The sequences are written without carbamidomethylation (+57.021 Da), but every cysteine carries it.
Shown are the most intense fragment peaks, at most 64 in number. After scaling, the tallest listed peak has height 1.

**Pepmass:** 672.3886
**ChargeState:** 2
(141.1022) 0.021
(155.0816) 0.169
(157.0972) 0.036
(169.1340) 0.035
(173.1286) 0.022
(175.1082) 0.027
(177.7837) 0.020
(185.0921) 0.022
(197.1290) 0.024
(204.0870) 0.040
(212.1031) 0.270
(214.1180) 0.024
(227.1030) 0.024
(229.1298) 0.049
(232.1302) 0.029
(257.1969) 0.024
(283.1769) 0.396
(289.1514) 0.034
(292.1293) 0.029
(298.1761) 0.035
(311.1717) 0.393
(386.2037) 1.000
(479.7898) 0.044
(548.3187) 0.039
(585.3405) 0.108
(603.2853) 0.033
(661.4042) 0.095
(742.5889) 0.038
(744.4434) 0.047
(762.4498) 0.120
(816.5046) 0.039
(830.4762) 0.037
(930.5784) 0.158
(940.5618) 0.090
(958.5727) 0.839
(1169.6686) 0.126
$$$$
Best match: KKAGYITPVPGGVG
P(correct): 99%
Other possibilities: none
Modified residues: none; Molecular formula: C62H102N16O17; Observed mass: 1342.763 Da; Stretches of unproven order: A3-Y5, P8-V9, V13-G14
Peak labels:
175.1082  y(2)
232.1302  y(3)
289.1514  y(4)
386.2037  y(5)
257.1969  b(2)
548.3187  b(5)
661.4042  b(6)
762.4498  b(7)
958.5727  b(9)
479.7898  b(9)++
1169.6686  b(12)
585.3405  b(12)++
157.0972  y(2)-H2O
214.1180  y(3)-H2O
744.4434  b(7)-H2O
940.5618  b(9)-H2O
930.5784  a(9)
155.0816  internal PG
169.1340  internal PV-CO
197.1290  internal PV
212.1031  internal PGG
292.1293  internal AGY
298.1761  internal TPV
311.1717  internal VPGG

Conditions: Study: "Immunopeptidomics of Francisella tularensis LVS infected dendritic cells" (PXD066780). No enzymatic digestion preceded the measurement of these peptides. Instrument of acquisition: Q Exactive.